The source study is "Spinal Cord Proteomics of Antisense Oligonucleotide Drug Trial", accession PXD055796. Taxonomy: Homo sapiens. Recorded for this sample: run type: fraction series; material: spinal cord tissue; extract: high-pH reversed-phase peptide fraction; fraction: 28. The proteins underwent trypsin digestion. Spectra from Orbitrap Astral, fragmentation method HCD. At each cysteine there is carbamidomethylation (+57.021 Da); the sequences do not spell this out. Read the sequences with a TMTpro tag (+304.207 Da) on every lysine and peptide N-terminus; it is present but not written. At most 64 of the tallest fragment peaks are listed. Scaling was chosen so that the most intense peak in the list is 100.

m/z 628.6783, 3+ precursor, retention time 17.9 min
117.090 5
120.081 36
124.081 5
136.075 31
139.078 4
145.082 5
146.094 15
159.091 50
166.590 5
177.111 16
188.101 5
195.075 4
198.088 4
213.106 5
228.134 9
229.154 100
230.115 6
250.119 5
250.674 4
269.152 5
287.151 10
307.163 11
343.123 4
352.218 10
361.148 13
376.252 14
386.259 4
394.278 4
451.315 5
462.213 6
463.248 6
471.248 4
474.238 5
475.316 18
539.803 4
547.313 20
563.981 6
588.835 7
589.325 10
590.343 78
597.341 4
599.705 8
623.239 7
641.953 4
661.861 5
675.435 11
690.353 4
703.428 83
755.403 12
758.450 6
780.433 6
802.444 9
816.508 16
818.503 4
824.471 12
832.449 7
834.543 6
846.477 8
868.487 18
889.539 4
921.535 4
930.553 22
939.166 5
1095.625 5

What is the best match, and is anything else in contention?
AVDLLNYTQWFPI (99%)

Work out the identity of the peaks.
120.081 imm(F); 136.075 imm(Y); 159.091 imm(W); 228.134 int(LN); 229.154 y2; 376.252 b1; 462.213 int(QWF); 475.316 b2; 590.343 b3; 675.435 a4; 690.353 y5; 703.428 b4; 816.508 b5; 930.553 b6